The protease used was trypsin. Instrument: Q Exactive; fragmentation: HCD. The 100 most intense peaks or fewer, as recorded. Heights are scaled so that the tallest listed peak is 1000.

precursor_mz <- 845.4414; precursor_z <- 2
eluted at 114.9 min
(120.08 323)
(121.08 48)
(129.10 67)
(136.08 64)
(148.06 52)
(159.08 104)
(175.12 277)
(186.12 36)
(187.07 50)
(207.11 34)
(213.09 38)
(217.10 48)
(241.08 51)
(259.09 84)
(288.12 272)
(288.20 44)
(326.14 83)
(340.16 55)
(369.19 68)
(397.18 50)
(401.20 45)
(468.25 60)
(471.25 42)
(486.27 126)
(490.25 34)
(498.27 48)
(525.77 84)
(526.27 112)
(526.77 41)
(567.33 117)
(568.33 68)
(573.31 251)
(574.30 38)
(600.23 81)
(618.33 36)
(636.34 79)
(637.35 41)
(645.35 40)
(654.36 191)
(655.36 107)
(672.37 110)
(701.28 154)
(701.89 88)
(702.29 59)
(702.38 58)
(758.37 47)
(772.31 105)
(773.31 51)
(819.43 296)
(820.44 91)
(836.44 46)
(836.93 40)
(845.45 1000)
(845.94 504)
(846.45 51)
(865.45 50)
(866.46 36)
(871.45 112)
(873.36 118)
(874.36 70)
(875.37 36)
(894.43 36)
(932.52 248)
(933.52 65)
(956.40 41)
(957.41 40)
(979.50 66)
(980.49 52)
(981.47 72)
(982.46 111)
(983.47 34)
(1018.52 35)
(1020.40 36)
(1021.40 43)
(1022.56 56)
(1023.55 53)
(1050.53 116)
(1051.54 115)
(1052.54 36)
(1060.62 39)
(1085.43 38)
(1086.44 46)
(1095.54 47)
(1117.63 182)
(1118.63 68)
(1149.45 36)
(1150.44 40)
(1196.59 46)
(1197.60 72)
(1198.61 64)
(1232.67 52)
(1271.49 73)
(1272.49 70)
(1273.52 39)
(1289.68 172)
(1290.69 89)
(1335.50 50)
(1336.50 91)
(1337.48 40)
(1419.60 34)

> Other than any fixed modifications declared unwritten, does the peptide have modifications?
No.

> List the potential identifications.
TGEIGDGKIFVSPVDR
How sure: 0.99

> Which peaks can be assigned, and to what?
120.08 → Imm-F
121.08 → Imm-F isotope
159.08 → b2
175.12 → y1
186.12 → internal GK
187.07 → internal GE
288.12 → b3
401.20 → b4
468.25 → y4-18
486.27 → y4
636.34 → y12-18^2
645.35 → y12^2
654.36 → y6-18
655.36 → y6-18 isotope
672.37 → y6
701.89 → y13^2
758.37 → b8
819.43 → y7
820.44 → y7 isotope
836.44 → precursor-18^2
836.93 → precursor-18^2 isotope
845.45 → precursor^2
845.94 → precursor^2 isotope
846.45 → precursor^2 2nd isotope
871.45 → b9
932.52 → y8
933.52 → y8 isotope
1018.52 → b10
1060.62 → y9
1117.63 → y10
1118.63 → y10 isotope
1232.67 → y11
1289.68 → y12
1290.69 → y12 isotope

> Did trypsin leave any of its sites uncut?
1, namely after K8.

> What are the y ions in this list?
y1, y4, y6, y7, y8, y9, y10, y11, y12 and y13.

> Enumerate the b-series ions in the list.
b2, b3, b4, b8, b9 and b10.